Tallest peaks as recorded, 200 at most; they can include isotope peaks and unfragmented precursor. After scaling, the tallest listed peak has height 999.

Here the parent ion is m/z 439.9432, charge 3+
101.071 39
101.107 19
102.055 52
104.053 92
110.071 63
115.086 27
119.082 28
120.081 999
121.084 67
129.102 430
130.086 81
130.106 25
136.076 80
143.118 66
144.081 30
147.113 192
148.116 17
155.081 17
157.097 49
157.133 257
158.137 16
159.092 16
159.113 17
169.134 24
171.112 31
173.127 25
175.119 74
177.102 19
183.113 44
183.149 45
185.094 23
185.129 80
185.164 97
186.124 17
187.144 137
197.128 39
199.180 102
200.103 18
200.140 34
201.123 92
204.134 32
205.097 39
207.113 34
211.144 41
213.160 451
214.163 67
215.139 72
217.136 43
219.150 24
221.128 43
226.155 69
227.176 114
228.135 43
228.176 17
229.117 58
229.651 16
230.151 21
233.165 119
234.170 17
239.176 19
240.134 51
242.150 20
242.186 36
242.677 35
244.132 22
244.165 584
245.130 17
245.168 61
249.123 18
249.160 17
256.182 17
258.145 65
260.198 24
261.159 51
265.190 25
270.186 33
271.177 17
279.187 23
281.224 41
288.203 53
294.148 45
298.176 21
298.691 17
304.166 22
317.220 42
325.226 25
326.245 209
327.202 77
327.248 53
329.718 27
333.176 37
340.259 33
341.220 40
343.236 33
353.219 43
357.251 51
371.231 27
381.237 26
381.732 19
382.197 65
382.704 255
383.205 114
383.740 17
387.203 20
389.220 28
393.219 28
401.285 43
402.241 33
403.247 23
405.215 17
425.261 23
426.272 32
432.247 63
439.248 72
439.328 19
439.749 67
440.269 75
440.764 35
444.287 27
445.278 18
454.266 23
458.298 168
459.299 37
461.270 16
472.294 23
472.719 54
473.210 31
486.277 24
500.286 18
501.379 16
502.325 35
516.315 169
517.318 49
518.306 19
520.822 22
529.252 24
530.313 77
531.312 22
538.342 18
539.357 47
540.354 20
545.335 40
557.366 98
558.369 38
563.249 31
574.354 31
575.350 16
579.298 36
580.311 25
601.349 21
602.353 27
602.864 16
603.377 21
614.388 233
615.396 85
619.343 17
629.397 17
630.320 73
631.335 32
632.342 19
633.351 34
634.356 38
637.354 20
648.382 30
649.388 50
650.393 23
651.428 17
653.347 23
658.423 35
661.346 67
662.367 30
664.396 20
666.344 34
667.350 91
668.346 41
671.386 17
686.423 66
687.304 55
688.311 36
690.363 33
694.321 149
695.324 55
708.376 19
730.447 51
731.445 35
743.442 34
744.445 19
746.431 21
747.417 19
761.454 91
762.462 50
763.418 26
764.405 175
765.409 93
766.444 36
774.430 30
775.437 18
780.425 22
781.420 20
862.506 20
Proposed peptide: LKTLTFGVTIPK
Estimated confidence: 99%
Modified residues: none
Calculated monoisotopic mass: 1316.8068 Da
Error: +0.8 ppm
Share of listed intensity explained: 35%
Backbone bonds with an ion: 11 of 11
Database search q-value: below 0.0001
Stretches of unproven order: none
Fragment matches: immonium F = 120.081; y2 = 244.165; y1-18 = 129.102; y6 = 614.388; y1 = 147.113; y4 = 458.298; b5 = 557.366; b7 = 761.454; y6 iso1 = 615.396; y1-17 = 130.086; y10-17^2 = 530.313; y2-18 = 226.155; immonium F iso1 = 121.084; b6-18 = 686.423; int GVT = 258.145; y2 iso1 = 245.168; int GVT-18 = 240.134; y3 = 357.251; b7 iso1 = 762.462; b5-18 = 539.357; b5 iso1 = 558.369; y4 iso1 = 459.299; b2 = 242.186; b7-18 = 743.442; b3 = 343.236; int GVTI = 371.231; y1-18 iso1 = 130.106; b3-18 = 325.226; b5^2 = 279.187; int FGV = 304.166; y8 = 862.506; immonium K = 101.107; b7-18 iso1 = 744.445; y1 iso1 = 148.116; y6-18^2 = 298.691; int TFGV = 405.215; y11^2 = 602.864; y4^2 = 229.651
Probably co-isolated: LPSFDGLK/2 at m/z 438.74, with b2 = 211.144; y2 = 260.198; b3 = 298.176; y3 = 317.220; y4 = 432.247; y6 = 666.344

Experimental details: Protein digestion was performed with trypsin. Instrument and fragmentation method: Orbitrap Exploris 480, HCD.